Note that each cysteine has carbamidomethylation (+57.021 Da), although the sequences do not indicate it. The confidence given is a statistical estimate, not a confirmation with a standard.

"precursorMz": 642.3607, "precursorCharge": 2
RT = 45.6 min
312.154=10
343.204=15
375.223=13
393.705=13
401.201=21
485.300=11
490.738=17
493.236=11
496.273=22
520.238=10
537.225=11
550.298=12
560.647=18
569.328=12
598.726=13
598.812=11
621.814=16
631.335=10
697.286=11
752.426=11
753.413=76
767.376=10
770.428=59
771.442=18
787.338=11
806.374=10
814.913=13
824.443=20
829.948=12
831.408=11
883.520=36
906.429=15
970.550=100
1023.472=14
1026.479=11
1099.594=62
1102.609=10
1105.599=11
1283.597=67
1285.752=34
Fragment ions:
375.22: y3
401.20: b4
496.27: b5-H2O
550.30: y10(2+)
752.43: y7-H2O
753.41: y7-NH3
770.43: y7
883.52: y8
970.55: y9
1099.59: y10
Peptide: ALESIQPAVEVK (90%)
Modifications: none
Calculated monoisotopic mass: 1282.7133 Da
Mass error: -5.0 ppm
Matched intensity: 48%
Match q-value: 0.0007
Precursor neutral mass: 1282.707 Da
Order not fixed by the main ion series: A1-L2, Q6-V9, E10-K12

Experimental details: Proteins were cut into peptides with trypsin. The mass spectrometer used for acquisition was timsTOF Pro.